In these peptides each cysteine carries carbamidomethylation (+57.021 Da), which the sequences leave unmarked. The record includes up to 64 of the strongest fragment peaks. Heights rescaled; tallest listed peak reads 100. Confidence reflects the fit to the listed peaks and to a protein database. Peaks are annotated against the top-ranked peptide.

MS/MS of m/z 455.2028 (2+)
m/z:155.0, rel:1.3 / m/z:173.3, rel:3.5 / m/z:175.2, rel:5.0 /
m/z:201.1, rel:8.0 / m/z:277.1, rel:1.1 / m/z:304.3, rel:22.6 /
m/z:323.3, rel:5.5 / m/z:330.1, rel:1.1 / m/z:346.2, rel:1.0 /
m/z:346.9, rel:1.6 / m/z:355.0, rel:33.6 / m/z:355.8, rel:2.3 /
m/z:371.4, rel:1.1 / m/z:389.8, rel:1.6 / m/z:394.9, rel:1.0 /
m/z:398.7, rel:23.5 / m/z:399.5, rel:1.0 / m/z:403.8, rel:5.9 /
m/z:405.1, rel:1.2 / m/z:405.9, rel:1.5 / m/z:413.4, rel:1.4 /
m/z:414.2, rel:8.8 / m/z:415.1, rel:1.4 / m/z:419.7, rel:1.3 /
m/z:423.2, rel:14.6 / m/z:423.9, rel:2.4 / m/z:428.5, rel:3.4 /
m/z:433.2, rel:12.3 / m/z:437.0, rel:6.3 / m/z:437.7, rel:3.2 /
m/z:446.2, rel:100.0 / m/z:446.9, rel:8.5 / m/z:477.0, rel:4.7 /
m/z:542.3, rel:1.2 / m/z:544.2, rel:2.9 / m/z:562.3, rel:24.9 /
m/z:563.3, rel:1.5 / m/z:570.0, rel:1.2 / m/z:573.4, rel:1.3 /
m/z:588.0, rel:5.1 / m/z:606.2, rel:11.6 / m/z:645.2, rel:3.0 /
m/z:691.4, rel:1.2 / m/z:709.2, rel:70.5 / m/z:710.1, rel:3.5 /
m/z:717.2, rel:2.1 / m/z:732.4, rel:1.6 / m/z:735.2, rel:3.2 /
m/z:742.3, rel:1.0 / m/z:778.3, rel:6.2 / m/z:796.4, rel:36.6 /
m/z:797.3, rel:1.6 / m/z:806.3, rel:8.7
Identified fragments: {"a2": 173.3, "y1": 175.2, "b2": 201.1, "y2": 304.3, "y5++": 355.0, "y6++": 398.7, "y3": 433.2, "precursor-H2O++": 446.2, "y4-H2O": 544.2, "y4": 562.3, "y4 iso1": 563.3, "b5": 606.2, "y5": 709.2, "y5 iso1": 710.1, "b6": 735.2, "y6-H2O": 778.3, "y6": 796.4, "y6 iso1": 797.3}
Peptide: LSM(+15.99)EEER (very strong, 99%)
Modified residues: oxidation on M3 | Formula: C35H60N10O16S | Theoretical neutral mass: 908.3909 Da | Mass error: +0.1 ppm | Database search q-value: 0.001 | Protein: 26S proteasome non-ATPase regulatory subunit 4 homolog (RPN10, O82143) | Residues: 232-238 | Precursor neutral mass: 908.391 Da

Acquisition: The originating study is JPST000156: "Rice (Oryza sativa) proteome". Source species: Oryza sativa. Recorded for this sample: material: undifferentiated cultured cells; extract: tryptic digest; fraction: SCX fraction 2. Proteins were proteolysed with trypsin. Source instrument: LTQ Orbitrap. Fragments were measured at unit resolution, so match them within 0.5 m/z.